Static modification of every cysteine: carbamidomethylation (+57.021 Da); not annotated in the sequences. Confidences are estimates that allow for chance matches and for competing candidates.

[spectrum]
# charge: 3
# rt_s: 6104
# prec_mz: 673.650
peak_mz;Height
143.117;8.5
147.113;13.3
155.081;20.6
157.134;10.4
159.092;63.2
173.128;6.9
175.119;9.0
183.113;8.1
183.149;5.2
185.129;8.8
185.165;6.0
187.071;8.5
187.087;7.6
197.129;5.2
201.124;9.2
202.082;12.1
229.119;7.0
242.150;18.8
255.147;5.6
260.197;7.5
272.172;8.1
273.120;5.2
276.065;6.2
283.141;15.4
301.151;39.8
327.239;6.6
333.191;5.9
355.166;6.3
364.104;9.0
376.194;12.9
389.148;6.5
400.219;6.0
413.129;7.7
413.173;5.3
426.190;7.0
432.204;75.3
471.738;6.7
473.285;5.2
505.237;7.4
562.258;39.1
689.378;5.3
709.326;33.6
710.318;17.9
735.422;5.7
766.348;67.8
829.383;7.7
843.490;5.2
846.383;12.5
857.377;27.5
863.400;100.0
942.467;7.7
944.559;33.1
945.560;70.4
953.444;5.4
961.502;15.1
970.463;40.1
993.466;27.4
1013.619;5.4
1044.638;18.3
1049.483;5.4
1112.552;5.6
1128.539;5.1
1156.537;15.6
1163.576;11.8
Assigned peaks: y1 at 175.119; y3 at 376.194; y4 at 505.237; y5 at 562.258; y6 at 709.326; y6^2 at 355.166; y7 at 766.348; y8 at 863.400; y8^2 at 432.204; y9 at 1049.483; b2 at 229.119; b7 at 857.377; b8 at 970.463; b9 at 1156.537; y5-17^2 at 273.120; a2 at 201.124; a7 at 829.383; a8 at 942.467; internal PG at 155.081; internal GE at 187.071; internal NS at 202.082; imm(W) at 159.092
Candidate: LDNTEHFLWPGFGENSR
Confidence in the match: high, 99%
Share of listed intensity explained: 54%
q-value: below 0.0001
Precursor neutral mass: 2017.928 Da
Order not shown by the fragments: L1-D2, N3-F7, N15-S16

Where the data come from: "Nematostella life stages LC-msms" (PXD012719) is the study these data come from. Source species: Nematostella vectensis. Peptides were produced with trypsin as the protease. The fragmentation method was HCD, and the measurements were made on Q Exactive.